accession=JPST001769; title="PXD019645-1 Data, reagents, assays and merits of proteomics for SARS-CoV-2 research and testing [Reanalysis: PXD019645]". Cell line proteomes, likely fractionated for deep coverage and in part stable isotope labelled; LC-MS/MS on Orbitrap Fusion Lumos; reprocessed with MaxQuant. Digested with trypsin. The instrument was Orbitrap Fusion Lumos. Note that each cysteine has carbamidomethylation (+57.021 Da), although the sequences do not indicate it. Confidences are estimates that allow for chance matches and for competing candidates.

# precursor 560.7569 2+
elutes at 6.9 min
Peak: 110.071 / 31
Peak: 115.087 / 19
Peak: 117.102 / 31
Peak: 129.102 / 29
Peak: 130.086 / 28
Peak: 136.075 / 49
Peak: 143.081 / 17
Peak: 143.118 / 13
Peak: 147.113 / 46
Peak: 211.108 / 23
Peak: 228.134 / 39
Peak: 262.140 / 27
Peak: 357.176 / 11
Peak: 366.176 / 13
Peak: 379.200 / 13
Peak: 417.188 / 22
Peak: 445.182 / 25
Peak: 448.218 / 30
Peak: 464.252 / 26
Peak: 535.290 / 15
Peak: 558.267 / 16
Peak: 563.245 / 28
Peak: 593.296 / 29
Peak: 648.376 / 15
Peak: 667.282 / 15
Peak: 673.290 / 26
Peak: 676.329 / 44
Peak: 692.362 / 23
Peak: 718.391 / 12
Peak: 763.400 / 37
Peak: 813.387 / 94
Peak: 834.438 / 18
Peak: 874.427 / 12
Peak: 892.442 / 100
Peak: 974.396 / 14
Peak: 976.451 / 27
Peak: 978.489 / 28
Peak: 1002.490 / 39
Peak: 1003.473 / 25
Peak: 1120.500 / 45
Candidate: GSYHLDWDK [0.99]
Monoisotopic mass: 1119.4985 Da; Measured neutral mass: 1119.499 Da; Order taken from the database: G1-S2
Fragment assignments: 110.071 = Imm-H | 129.102 = y1-H2O+ | 130.086 = y1-NH3+ | 136.075 = Imm-Y | 147.113 = y1+ | 262.140 = y2+ | 366.176 = int. HLD | 417.188 = a4+ | 445.182 = b4+ | 448.218 = y3+ | 558.267 = b5+ | 563.245 = y4+ | 673.290 = b6+ | 676.329 = y5+ | 813.387 = y6+ | 974.396 = b8+ | 976.451 = y7+ | 1120.500 = parent+